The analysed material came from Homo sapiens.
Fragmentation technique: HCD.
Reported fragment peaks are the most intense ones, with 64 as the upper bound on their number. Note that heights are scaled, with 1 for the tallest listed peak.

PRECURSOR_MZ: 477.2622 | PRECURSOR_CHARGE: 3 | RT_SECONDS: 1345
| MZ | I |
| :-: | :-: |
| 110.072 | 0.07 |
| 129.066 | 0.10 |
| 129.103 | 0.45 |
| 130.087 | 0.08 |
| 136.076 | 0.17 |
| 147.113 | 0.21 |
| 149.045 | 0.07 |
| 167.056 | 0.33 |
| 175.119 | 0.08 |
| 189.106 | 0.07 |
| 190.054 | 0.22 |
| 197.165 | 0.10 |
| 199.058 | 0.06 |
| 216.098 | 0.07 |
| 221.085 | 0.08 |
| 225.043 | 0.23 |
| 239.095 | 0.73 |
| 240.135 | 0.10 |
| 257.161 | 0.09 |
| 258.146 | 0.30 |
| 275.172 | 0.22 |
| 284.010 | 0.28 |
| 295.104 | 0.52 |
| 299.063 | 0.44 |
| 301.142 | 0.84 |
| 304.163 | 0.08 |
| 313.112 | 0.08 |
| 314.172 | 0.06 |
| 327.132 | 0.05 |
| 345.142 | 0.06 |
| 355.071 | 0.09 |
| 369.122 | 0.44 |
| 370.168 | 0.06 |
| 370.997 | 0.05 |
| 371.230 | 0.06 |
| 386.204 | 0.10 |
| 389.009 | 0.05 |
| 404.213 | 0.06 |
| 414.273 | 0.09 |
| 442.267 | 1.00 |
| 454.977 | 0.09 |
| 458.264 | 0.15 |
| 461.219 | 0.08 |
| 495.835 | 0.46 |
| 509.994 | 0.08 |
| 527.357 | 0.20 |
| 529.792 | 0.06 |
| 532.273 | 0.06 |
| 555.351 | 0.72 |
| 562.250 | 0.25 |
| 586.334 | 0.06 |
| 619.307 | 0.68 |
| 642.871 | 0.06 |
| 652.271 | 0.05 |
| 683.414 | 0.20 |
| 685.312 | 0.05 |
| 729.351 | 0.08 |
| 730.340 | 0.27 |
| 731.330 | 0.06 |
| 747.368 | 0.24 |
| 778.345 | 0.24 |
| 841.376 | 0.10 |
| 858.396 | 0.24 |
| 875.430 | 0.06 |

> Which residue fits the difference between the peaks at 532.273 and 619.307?
Gap: 87.034 | Match: serine (S) | Residue mass: 87.032

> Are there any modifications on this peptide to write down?
No, none to report.

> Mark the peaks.
y1-18 at 129.103, y1-17 at 130.087, y1 at 147.113, b2-18 at 240.135, y2-18 at 257.161, b2 at 258.146, y2 at 275.172, int. EAL at 314.172, int. SQE-18 at 327.132, int. SQE at 345.142, y3-18 at 386.204, y3 at 404.213, a4 at 414.273, b4 at 442.267, a5 at 527.357, y4 at 532.273, b5 at 555.351, y5 at 619.307, b6 at 683.414, y6-18 at 729.351, y6-17 at 730.340, y6 at 747.368, y7-17 at 858.396, y7 at 875.430

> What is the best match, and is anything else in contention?
#1 KEALIQQSQEQK (0.99)

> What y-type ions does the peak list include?
y1, y2, y3, y4, y5, y6 and y7.